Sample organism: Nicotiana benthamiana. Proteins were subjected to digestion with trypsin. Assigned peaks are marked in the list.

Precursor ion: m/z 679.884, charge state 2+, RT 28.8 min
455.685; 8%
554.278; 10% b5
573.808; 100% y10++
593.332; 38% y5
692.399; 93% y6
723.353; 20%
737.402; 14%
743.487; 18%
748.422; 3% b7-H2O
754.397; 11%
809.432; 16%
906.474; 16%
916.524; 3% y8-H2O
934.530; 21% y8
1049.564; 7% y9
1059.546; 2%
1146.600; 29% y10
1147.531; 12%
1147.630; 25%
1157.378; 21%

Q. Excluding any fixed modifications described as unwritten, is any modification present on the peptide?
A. Yes: oxidation on M10.

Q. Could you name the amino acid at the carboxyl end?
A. Residue: lysine (K).

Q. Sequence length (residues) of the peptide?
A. It has 12 residues.

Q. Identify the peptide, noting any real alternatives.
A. LVPDEIVVTM[+15.9949]VK
Assignment confidence: 0.99

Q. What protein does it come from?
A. adenylate kinase (LOC104211400, A0A1U7V1A0, Nicotiana sylvestris), residues 137 to 148 (other genes whose proteins hold it: 1).

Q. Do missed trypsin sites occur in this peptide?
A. No site was missed.

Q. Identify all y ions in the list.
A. y5, y6, y8, y9 and y10.

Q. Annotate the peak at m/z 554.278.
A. The annotation at m/z 554.278 is b5, which stands for the first 5 residues (LVPDE), charge 1+.